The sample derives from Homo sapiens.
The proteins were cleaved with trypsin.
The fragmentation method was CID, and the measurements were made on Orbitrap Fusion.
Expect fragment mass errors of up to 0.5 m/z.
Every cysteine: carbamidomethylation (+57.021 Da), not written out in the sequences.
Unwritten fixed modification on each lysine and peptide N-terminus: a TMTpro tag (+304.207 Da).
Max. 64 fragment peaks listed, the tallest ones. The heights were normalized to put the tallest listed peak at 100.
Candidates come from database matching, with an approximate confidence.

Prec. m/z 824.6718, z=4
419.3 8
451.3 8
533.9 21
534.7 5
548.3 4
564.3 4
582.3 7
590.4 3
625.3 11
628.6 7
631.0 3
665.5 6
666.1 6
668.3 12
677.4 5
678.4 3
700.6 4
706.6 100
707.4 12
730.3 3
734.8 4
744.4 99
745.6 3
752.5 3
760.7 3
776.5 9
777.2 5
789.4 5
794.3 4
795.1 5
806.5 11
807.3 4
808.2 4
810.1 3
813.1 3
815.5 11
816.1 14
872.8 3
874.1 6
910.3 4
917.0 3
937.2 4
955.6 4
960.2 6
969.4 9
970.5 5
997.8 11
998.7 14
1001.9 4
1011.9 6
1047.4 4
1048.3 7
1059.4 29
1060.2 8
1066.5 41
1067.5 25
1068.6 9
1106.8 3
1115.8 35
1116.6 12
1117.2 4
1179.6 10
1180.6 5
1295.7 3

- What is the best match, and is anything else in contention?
  LSRPERPDLVFEEEDLPYEEEIMR - 99%

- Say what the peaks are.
  y3: 419.3
y8++: 533.9
y4: 548.3
b13+++: 625.3
b14+++: 668.3
y5: 677.4
y5 iso1: 678.4
b15+++: 706.6
b16+++: 744.4
b17+++: 776.5
y6-NH3: 789.4
y6: 806.5
y6 iso1: 807.3
b13++: 937.2
y7: 969.4
y7 iso1: 970.5
b22+++: 997.8
b15++: 1059.4
y8: 1066.5
y8 iso1: 1067.5
b16++: 1115.8
y9: 1179.6
y9 iso1: 1180.6

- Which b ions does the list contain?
  b13, b14, b15, b16, b17 and b22.

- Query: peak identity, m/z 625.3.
  The m/z 625.3 peak is b13+++, meaning the first 13 residues (LSRPERPDLVFEE), charge 3+.